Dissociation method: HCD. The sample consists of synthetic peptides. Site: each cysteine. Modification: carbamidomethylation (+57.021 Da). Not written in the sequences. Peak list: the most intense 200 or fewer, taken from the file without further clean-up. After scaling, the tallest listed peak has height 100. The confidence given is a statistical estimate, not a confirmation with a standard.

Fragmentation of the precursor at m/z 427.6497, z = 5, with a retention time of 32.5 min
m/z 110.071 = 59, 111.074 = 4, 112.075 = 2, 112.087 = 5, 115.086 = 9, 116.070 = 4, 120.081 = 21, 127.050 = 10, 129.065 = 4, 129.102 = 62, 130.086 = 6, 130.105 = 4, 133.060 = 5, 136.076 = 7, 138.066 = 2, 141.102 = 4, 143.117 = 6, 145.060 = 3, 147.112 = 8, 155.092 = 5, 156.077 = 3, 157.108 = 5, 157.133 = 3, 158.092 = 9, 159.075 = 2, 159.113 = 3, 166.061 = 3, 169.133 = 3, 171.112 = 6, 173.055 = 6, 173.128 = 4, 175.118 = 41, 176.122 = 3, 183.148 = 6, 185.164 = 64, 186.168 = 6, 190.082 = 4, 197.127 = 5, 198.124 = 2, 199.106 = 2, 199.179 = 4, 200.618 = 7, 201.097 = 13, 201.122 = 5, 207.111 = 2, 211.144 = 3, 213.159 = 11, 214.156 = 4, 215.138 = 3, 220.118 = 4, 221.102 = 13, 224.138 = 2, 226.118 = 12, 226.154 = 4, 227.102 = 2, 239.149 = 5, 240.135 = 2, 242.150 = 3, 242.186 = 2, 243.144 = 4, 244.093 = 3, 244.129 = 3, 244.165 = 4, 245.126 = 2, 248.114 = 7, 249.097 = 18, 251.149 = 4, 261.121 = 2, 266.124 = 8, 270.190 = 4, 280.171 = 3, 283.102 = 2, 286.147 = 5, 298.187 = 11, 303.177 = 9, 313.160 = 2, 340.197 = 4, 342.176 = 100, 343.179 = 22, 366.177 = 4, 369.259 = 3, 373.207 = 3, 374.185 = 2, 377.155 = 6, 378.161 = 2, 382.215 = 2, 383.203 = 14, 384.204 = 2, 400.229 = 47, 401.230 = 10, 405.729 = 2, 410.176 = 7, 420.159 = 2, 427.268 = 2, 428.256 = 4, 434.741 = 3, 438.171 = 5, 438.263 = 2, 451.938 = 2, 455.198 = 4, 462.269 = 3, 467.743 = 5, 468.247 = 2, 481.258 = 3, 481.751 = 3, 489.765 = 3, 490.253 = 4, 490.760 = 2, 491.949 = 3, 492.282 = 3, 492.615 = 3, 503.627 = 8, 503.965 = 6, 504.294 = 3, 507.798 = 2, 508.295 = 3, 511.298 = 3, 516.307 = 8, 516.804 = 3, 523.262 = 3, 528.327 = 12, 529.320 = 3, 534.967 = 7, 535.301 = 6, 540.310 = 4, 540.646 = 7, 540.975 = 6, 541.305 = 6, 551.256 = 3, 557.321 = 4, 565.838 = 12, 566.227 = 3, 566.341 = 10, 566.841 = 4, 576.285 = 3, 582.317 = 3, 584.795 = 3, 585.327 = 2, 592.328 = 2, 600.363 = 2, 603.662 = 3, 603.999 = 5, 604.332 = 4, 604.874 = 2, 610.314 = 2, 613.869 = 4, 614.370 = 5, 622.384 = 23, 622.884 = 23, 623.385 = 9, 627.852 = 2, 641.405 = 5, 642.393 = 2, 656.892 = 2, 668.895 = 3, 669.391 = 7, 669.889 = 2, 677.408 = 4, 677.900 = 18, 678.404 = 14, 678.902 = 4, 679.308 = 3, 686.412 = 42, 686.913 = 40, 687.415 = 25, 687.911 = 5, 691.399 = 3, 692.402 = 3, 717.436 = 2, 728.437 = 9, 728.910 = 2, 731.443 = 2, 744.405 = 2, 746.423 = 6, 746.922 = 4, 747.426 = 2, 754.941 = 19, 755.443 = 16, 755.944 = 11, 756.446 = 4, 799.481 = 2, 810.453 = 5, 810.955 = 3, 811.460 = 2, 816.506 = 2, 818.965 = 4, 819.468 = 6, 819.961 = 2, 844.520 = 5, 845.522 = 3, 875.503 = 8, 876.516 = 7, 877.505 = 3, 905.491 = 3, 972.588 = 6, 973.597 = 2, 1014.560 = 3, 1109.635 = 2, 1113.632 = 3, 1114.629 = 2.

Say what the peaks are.
immonium H 110.071
immonium H 13C 111.074
immonium R-NH3 112.087
immonium F 120.081
int LG-CO 143.117
int GD-CO 145.060
y1-H2O 157.108
y1-NH3 158.092
int LG 171.112
int GD 173.055
int SI-CO 173.128
y1 175.118
y1 13C 176.122
a2 185.164
a2 13C 186.168
int PQ-CO 198.124
y3++ 200.618
int SI 201.122
b2 213.159
int QL-CO 214.156
int PQ 226.118
int KP 226.154
int QL 242.150
int IK 242.186
int DQ 244.093
int QH 266.124
y2-NH3 286.147
y2 303.177
int LVR 369.259
b7-H2O++ 373.207
y3-H2O 382.215
y3-NH3 383.203
y3-NH3 13C 384.204
y3 400.229
y3 13C 401.230
int GDQH 438.171
y7++ 438.263
y12+++ 503.627
y12+++ 13C 503.965
int RFSI 504.294
y8-NH3++ 507.798
y8-NH3++ 13C 508.295
y4-NH3 511.298
y8++ 516.307
y8++ 13C 516.804
y4 528.327
y9-NH3++ 557.321
y9++ 565.838
y9++ 13C 566.341
y9++ 13C2 566.841
y15+++ 603.662
y15+++ 13C 603.999
y15+++ 13C2 604.332
y10-NH3++ 613.869
y10-NH3++ 13C 614.370
y10++ 622.384
y10++ 13C 622.884
y10++ 13C2 623.385
y5 641.405
y11-H2O++ 677.408
y11-NH3++ 677.900
y11-NH3++ 13C 678.404
y11-NH3++ 13C2 678.902
y11++ 686.412
y11++ 13C 686.913
y11++ 13C2 687.415
y11++ 13C3 687.911
y6 728.437
y12-NH3++ 746.423
y12-NH3++ 13C 746.922
y12-NH3++ 13C2 747.426
y12++ 754.941
y12++ 13C 755.443
y12++ 13C2 755.944
y12++ 13C3 756.446
y13-NH3++ 810.453
y13-NH3++ 13C 810.955
y13-NH3++ 13C2 811.460
y13++ 818.965
y13++ 13C 819.468
y7 875.503

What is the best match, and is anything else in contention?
{"LVLGDQHQLVRFSIKPQR": "99%"}

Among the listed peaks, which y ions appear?
y1, y2, y3, y4, y5, y6, y7, y8, y9, y10, y11, y12, y13 and y15.

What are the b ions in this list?
b2.

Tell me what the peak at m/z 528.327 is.
The signal at m/z 528.327 corresponds to y4, namely the last 4 residues (KPQR), charge 1+.

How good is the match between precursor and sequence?
The m/z should be 427.6507 in theory, so the error is -2.3 ppm.